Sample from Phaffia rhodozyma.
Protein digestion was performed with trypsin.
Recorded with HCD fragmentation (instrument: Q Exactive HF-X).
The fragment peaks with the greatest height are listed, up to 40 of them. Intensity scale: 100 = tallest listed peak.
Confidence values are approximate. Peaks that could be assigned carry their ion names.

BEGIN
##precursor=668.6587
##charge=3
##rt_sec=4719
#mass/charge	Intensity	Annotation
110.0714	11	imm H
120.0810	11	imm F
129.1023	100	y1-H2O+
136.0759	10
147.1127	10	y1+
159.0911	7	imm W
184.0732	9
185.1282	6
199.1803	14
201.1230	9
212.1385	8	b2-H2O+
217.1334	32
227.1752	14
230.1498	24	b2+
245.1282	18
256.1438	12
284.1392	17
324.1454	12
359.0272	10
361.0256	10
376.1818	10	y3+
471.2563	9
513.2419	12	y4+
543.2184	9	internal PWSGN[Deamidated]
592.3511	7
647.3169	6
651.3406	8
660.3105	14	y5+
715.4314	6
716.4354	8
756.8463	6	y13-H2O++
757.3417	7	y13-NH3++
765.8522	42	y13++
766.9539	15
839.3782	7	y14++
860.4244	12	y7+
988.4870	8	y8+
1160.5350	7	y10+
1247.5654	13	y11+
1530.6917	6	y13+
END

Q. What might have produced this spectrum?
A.
1. TKPFPWSGN[Deamidated]QSLFHNDK 95%

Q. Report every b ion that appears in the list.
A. b2.

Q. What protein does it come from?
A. Cytochrome c oxidase, subunit VIa/COX13 (A0A0F7SHP4), residues 127 to 143.

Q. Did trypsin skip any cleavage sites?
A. Zero missed sites.